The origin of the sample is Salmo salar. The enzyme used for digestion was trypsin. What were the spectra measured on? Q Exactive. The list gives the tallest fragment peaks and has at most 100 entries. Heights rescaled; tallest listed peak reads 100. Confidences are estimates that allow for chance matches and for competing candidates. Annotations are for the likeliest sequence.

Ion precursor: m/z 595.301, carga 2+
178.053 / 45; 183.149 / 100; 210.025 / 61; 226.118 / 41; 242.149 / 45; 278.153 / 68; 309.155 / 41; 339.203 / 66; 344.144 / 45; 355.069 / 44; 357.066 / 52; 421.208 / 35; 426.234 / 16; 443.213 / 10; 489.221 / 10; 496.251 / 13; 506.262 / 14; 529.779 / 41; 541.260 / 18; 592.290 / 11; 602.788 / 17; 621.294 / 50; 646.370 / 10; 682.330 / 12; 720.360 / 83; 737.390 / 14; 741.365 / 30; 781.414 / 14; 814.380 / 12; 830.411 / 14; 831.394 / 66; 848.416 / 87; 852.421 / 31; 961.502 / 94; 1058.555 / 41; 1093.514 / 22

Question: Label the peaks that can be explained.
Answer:
m/z 278.153: y2 +MK
m/z 506.262: y4 +EV
m/z 621.294: y5 +N[Deamidated]
m/z 720.360: y6 +V
m/z 848.416: y7 +Q
m/z 961.502: y8 +L
m/z 1058.555: y9 +P
m/z 529.779: y9(2+)
m/z 830.411: y7-H2O
m/z 831.394: y7-NH3
m/z 242.149: LQ internal
m/z 339.203: PLQ internal
m/z 344.144: VN[Deamidated]E internal
m/z 443.213: VN[Deamidated]EV internal

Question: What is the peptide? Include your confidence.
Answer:
#1 MPLQVN[Deamidated]EVMK (prob. 0.99)

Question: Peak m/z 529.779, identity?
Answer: At m/z 529.779: y9(2+), corresponding to the last 9 residues (PLQVNEVMK), charge 2+.

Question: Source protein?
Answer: Apolipoprotein B-100 (LOC123723740, A0A1S3M8S7), residues 697 to 706; it is shared, with other genes numbering 1.